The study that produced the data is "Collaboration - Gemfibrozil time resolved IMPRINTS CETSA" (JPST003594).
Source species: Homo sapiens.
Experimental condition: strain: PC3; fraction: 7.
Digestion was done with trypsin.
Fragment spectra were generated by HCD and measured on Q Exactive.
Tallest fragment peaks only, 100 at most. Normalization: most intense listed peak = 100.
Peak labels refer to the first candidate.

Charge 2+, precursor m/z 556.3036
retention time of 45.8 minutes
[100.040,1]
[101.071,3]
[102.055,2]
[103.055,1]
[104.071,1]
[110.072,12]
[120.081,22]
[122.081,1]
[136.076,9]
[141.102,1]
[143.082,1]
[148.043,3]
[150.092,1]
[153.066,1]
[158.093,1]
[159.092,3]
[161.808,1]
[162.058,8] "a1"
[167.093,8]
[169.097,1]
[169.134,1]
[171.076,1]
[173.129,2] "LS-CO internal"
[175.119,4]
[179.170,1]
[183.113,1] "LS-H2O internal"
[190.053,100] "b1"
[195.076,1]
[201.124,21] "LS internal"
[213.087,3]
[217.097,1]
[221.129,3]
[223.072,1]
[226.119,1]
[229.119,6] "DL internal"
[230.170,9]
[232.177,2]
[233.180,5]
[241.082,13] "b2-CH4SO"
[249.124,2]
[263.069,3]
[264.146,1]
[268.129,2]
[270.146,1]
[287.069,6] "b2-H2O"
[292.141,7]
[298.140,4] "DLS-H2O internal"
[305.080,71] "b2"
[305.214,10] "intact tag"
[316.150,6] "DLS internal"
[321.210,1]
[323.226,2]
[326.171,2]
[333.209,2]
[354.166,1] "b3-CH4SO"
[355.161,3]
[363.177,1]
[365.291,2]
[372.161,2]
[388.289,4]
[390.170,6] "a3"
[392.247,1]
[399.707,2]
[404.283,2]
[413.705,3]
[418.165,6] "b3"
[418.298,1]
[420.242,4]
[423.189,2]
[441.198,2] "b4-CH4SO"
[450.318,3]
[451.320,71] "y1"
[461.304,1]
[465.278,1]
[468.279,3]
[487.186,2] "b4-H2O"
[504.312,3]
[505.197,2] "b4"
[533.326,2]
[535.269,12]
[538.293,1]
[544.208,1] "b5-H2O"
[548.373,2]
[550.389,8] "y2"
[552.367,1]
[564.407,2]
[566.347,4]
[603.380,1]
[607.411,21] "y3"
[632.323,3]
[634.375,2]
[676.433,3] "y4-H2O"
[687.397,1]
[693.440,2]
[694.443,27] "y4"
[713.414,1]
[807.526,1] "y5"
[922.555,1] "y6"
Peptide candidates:
1. [Acetyl]-M[Oxidation]DLSGVK[TMTpro]: 50%
2. [Acetyl]-M[Oxidation]DISGVK[TMTpro]: 50%
Observed mass: 1110.593 Da